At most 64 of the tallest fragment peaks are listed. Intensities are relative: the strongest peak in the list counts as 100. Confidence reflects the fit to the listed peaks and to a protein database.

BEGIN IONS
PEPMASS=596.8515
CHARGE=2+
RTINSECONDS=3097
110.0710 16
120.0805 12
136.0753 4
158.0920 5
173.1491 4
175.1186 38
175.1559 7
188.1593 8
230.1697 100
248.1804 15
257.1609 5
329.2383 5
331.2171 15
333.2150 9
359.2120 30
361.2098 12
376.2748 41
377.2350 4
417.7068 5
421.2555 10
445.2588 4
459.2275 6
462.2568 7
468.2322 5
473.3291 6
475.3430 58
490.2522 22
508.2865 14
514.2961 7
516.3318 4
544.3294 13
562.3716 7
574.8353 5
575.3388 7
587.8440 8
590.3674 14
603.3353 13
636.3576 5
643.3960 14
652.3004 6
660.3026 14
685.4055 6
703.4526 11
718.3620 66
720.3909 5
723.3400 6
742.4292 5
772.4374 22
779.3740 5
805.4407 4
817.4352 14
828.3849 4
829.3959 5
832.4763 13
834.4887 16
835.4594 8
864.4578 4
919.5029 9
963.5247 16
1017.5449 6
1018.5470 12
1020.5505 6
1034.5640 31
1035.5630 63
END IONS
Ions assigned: 175.1186 y1; 421.2555 y3; 445.2588 b3; 544.3294 b4; 643.3960 b5; 772.4374 b6; 919.5029 b7; 158.0920 y1-NH3; 257.1609 y2-NH3; 516.3318 a4; 587.8440 p-H2O²⁺; 120.0805 F immonium; 230.1697 intact tag
First choice: (tmt)-GTGVVEFVR
How sure: high
Formula: C51[13C]4H90N13[15N]O15
Share of listed intensity explained: 26%
Order taken from the database: G1-G3

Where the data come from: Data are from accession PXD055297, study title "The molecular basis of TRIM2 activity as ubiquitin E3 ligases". Species listed for the study: Homo sapiens and Mus musculus. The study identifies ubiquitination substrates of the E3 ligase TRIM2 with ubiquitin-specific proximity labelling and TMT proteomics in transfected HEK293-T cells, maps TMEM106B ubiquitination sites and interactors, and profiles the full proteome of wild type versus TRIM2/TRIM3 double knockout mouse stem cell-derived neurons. The sample: method: TMT isobaric labelling, high pH reversed-phase fractionation, nanoLC-MS/MS DDA; fraction: fraction 11. Digest: trypsin. The peptide ions were fragmented by HCD.